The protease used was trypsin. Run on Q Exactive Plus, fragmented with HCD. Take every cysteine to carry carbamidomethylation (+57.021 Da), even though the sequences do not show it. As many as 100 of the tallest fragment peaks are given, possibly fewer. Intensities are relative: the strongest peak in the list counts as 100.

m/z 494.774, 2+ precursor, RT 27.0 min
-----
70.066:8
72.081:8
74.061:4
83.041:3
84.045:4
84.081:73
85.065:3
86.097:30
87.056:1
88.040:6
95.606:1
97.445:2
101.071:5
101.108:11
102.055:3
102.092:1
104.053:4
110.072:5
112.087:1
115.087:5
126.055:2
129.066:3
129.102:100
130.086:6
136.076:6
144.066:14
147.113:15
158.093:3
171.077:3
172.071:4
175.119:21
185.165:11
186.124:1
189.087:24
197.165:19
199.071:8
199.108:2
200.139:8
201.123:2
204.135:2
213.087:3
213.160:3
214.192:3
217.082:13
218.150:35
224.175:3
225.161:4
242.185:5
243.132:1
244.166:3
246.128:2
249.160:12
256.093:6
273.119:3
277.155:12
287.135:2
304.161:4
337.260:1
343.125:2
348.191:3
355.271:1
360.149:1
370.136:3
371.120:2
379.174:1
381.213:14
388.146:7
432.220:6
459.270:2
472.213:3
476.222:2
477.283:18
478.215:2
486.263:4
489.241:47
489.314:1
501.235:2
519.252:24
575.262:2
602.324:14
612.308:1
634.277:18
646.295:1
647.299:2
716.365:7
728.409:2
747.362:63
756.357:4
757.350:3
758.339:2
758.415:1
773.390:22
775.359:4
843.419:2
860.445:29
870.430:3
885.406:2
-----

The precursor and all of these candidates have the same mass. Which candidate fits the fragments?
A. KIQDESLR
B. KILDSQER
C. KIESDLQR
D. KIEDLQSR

The answer is B.

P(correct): 99%
Assigned peaks: 84.045 -> immonium E-H2O, 84.081 -> immonium K-NH3, 86.097 -> immonium L/I, 88.040 -> immonium D, 101.071 -> immonium Q, 101.108 -> a1+, 102.055 -> immonium E, 112.087 -> immonium R-NH3, 158.093 -> y1-NH3+, 175.119 -> y1+, 214.192 -> a2+, 224.175 -> b2-H2O+, 225.161 -> b2-NH3+, 242.185 -> b2+, 287.135 -> y2-NH3+, 304.161 -> y2+, 337.260 -> b3-H2O+, 355.271 -> b3+, 432.220 -> y3+, 486.263 -> precursor-NH3++, 519.252 -> y4+, 634.277 -> y5+, 747.362 -> y6+, 843.419 -> y7-NH3+, 860.445 -> y7+
Likely also present: DTGNIGQER (2+), giving 217.082 -> b2+, 388.146 -> b4+, 489.241 -> y4+, 602.324 -> y5+, 716.365 -> y6+, 773.390 -> y7+